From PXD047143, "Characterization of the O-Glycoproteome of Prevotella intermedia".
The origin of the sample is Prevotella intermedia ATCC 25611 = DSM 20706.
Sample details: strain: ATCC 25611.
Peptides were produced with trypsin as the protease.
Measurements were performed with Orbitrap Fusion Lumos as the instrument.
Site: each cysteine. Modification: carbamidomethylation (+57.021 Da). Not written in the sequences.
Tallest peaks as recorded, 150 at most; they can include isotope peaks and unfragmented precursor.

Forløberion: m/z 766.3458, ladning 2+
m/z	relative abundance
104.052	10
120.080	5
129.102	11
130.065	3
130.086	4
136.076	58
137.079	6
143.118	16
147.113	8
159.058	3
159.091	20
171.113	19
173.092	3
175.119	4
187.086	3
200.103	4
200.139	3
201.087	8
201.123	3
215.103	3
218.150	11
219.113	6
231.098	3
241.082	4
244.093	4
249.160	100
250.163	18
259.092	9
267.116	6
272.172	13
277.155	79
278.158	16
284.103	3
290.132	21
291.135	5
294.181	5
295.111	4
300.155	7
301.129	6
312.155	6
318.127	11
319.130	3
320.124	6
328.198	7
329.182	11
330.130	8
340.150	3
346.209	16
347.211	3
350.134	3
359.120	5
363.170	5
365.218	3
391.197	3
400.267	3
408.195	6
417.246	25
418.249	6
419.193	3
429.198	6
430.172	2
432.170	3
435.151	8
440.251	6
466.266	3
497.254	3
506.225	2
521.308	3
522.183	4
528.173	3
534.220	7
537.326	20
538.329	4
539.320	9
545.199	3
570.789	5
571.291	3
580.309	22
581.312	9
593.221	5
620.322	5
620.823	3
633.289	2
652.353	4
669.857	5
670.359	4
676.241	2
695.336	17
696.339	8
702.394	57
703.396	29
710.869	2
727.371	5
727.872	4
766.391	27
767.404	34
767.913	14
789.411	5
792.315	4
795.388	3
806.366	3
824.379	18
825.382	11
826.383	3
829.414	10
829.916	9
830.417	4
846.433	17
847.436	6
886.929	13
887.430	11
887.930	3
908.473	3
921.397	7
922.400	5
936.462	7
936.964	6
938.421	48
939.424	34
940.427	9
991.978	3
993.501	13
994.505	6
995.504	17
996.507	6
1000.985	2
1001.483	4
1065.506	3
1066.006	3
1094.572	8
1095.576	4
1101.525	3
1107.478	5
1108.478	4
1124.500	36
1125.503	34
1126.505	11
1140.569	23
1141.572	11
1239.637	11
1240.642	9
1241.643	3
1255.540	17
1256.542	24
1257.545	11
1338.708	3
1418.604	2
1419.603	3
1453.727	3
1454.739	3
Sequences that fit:
  LYMWNEDYAQAK (99%)
Theoretical neutral mass: 1530.6813 Da
Precursor error: -2.8 ppm
Share of listed intensity explained: 55%
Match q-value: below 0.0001
Order not fixed by the main ion series: none
Fragment ions:
  104.052 immonium M
  129.102 y1-H2O
  130.086 y1-NH3
  136.076 immonium Y
  137.079 immonium Y 13C
  147.113 y1
  159.091 immonium W
  200.103 internal AQ
  200.139 y2-H2O
  201.123 y2-NH3
  218.150 y2
  244.093 internal NE
  249.160 a2
  250.163 a2 13C
  267.116 internal YM-CO
  277.155 b2
  278.158 b2 13C
  290.132 internal MW-CO
  291.135 internal MW-CO 13C
  295.111 internal YM
  301.129 internal WN
  318.127 internal MW
  319.130 internal MW 13C
  328.198 y3-H2O
  329.182 y3-NH3
  346.209 y3
  347.211 y3 13C
  350.134 internal DYA
  359.120 internal NED
  408.195 b3
  417.246 y4
  418.249 y4 13C
  430.172 internal WNE
  432.170 internal MWN
  522.183 internal NEDY
  545.199 internal WNED
  580.309 y5
  581.312 y5 13C
  695.336 y6
  696.339 y6 13C
  806.366 y7-H2O
  824.379 y7
  825.382 y7 13C
  826.383 y7 13C2
  921.397 y8-NH3
  922.400 y8-NH3 13C
  938.421 y8
  939.424 y8 13C
  940.427 y8 13C2
  1107.478 y9-NH3
  1108.478 y9-NH3 13C
  1124.500 y9
  1125.503 y9 13C
  1126.505 y9 13C2
  1255.540 y10
  1256.542 y10 13C
  1257.545 y10 13C2
  1418.604 y11
  1419.603 y11 13C